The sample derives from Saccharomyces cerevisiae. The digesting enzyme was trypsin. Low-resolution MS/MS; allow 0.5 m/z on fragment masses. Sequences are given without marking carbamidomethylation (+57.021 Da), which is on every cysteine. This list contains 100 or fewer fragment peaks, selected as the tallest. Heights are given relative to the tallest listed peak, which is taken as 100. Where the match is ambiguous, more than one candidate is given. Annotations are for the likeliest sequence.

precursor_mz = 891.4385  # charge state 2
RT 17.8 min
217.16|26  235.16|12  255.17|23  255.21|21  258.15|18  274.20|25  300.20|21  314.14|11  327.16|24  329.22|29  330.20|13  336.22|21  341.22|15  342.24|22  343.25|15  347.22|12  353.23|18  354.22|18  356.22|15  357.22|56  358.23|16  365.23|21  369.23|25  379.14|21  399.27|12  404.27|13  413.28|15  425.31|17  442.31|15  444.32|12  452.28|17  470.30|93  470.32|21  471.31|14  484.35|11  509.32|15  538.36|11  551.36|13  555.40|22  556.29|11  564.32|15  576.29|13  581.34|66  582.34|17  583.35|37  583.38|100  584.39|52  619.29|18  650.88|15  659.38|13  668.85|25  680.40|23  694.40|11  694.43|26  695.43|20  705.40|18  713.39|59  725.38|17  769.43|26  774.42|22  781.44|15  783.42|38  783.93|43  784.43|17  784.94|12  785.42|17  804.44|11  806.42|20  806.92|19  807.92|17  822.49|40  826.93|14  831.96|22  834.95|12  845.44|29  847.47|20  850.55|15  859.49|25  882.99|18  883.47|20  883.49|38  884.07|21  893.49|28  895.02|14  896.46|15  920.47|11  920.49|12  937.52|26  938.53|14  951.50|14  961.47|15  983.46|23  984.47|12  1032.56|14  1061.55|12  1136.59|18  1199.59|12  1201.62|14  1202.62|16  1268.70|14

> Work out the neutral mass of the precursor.
Neutral mass = 2 × (m/z − 1.00728) = 1780.862 Da.

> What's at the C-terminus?
Residue: threonine (T).

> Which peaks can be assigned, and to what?
217.16 -> y(2), 354.22 -> y(3), 581.34 -> y(5), 694.43 -> y(6), 822.49 -> y(7), 937.52 -> y(8), 1199.59 -> y(10), 713.39 -> y(12)²⁺, 806.42 -> y(14)²⁺, 834.95 -> y(15)²⁺, 357.22 -> b(4), 470.30 -> b(5), 583.38 -> b(6), 845.44 -> b(8), 1201.62 -> b(11), 783.42 -> b(14)²⁺, 336.22 -> y(3)-H2O, 564.32 -> y(5)-NH3, 804.44 -> y(7)-H2O, 920.49 -> y(8)-NH3, 452.28 -> b(5)-H2O, 680.40 -> b(7)-H2O, 329.22 -> a(4), 442.31 -> a(5), 555.40 -> a(6), 358.23 -> b(4)+i, 582.34 -> y(5)+i, 938.53 -> y(8)+i

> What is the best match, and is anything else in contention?
LGADLIDM[+15.9949]DQIQVHPT (99%)

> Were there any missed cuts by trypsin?
None were missed.